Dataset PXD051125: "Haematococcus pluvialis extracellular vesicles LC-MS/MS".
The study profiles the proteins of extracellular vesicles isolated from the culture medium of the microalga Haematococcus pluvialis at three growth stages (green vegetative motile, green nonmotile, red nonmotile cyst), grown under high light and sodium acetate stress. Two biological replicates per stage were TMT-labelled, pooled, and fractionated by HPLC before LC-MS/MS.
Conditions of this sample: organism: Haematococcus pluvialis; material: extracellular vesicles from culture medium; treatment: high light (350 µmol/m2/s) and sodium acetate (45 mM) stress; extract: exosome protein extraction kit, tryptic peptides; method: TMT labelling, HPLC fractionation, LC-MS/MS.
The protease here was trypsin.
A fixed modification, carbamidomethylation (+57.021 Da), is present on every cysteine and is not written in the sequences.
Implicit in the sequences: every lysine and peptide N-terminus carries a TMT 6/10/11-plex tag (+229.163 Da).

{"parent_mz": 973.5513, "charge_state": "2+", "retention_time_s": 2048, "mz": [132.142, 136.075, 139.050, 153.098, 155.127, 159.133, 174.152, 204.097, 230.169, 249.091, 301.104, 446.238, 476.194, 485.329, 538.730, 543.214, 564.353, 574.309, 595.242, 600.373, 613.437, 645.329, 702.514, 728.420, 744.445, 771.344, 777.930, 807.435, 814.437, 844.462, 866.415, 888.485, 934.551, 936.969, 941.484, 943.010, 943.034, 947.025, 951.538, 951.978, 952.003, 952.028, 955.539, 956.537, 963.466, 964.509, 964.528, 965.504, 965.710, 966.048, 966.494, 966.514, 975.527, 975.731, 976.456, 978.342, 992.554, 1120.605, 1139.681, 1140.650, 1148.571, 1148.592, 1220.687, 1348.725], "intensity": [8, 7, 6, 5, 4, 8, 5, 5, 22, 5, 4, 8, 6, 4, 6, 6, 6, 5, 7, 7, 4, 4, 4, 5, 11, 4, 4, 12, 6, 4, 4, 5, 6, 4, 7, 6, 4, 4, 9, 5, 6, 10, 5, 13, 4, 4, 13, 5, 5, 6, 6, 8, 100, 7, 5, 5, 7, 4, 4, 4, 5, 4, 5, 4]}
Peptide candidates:
1) GVVNQVEAINETSK (prob. 90%)
Modified residues: only the fixed ones
Formula: C78[13C]8H146N20[15N]2O28
Calculated mass: 1945.0886 Da
Bond coverage: 5 of 13
From protein: J domain-containing protein (HaLaN_18986, A0A699ZFX8)
Position in protein: 6-19
Fragment annotation: 230.169 -> cleaved tag, 485.329 -> b3, 564.353 -> y3, 807.435 -> y5, 955.539 -> b7, 964.528 -> parent-H2O(2+), 1120.605 -> y8, 1139.681 -> b9